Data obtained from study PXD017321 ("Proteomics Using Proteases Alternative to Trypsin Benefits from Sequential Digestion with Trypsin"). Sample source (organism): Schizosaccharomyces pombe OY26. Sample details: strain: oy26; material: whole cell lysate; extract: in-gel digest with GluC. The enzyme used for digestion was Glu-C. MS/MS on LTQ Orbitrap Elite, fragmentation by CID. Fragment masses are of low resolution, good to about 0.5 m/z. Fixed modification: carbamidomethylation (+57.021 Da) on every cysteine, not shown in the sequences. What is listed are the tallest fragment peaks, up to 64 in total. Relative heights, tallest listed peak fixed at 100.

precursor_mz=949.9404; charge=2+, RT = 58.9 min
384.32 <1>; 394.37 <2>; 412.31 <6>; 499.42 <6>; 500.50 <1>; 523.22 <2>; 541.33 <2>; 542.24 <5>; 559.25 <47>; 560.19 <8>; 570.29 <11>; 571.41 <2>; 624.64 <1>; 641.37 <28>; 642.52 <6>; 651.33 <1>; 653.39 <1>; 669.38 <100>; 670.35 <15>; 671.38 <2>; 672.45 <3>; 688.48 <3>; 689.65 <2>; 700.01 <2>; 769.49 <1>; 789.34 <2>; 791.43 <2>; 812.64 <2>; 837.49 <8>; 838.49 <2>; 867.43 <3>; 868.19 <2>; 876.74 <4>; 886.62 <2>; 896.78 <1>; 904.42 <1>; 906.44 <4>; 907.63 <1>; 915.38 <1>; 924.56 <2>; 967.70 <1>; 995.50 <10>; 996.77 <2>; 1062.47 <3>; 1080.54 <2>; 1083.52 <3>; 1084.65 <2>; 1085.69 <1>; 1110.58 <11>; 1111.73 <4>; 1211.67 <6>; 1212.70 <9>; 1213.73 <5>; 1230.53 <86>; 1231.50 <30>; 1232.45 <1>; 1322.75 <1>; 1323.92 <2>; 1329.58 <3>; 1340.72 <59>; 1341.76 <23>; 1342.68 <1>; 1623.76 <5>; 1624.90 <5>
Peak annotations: b4 at 499.42 | b4 isotope at 500.50 | y5 at 559.25 | y5 isotope at 560.19 | b5 at 570.29 | b5 isotope at 571.41 | a6 at 641.37 | b6 at 669.38 | b6 isotope at 670.35 | y6 at 688.48 | y6 isotope at 689.65 | y7 at 789.34 | b8 at 837.49 | b8 isotope at 838.49 | b9-H2O at 906.44 | b9-H2O isotope at 907.63 | b9 at 924.56 | b10 at 995.50 | y10 at 1062.47 | b11 at 1110.58 | b11 isotope at 1111.73 | b12 at 1211.67 | y12 at 1230.53 | y12 isotope at 1231.50 | y13 at 1329.58 | b13 at 1340.72 | b13 isotope at 1341.76 | b16 at 1623.76 | b16 isotope at 1624.90
Best candidate: LNRDAVPASADTEPGEQE [very strong]
Mods: none
Elemental formula: C77H123N23O33
Error: +0.5 ppm
Bonds covered: 10 of 17
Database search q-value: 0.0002
From protein: 26S proteasome regulatory subunit rpn2 (rpn2, O74762)
Species: Schizosaccharomyces pombe
Residues whose order the peaks leave open: L1-D4, P7-A8, P14-E16, Q17-E18